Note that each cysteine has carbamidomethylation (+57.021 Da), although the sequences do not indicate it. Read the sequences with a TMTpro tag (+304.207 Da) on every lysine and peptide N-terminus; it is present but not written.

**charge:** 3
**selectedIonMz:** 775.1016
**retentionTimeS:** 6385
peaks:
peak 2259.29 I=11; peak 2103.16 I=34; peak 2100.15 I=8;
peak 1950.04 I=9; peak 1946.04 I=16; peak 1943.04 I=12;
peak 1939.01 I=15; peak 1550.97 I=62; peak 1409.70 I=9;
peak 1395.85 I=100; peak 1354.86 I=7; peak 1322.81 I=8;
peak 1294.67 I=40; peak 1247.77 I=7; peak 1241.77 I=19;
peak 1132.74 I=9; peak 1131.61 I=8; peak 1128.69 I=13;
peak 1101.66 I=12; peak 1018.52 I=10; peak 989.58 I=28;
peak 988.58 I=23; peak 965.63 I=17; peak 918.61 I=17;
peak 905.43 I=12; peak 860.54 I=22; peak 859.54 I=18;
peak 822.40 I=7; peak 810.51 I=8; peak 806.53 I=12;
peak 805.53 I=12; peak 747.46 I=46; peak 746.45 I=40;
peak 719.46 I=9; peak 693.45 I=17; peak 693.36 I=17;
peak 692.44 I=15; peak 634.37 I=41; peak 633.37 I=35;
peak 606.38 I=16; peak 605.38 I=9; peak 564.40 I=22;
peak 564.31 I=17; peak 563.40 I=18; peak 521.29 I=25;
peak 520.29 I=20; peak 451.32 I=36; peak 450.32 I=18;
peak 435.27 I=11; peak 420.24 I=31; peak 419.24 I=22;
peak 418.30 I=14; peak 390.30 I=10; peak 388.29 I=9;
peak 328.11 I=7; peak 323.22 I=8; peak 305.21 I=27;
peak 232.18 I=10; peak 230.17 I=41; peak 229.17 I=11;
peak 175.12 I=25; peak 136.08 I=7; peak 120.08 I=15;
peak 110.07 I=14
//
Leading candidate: IKDYLLM[Oxidation]EEEFIR (90%)
Modifications: oxidation on M7; Chemical formula: C94[13C]14H173N19[15N]4O30S; Explained intensity: 23%; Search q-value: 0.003; Protein's organism: Mus musculus; Residues the ladder does not order: K2-D3, F11-I12
Ions assigned: 175.12: y1, 435.27: y3, 564.31: y4, 693.36: y5, 822.40: y6, 418.30: b1, 965.63: b3, 1128.69: b4, 1241.77: b5, 1354.86: b6, 905.43: y7-CH4SO, 1018.52: y8-CH4SO, 1131.61: y9-CH4SO, 1294.67: y10-CH4SO, 1409.70: y11-CH4SO, 390.30: a1, 120.08: imm F, 136.08: imm Y, 305.21: cleaved tag

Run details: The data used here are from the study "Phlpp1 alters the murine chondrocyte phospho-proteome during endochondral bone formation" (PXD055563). In terms of species, the sample is from Mus musculus. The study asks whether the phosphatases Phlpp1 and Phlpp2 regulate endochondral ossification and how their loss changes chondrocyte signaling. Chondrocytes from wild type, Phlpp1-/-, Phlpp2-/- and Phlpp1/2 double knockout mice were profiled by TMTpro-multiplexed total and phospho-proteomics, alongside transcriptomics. Sample details: material: chondrocytes; extract: total protein (unenriched); fraction: 08. The proteins were cleaved with trypsin. Spectrometer: Orbitrap Fusion Lumos.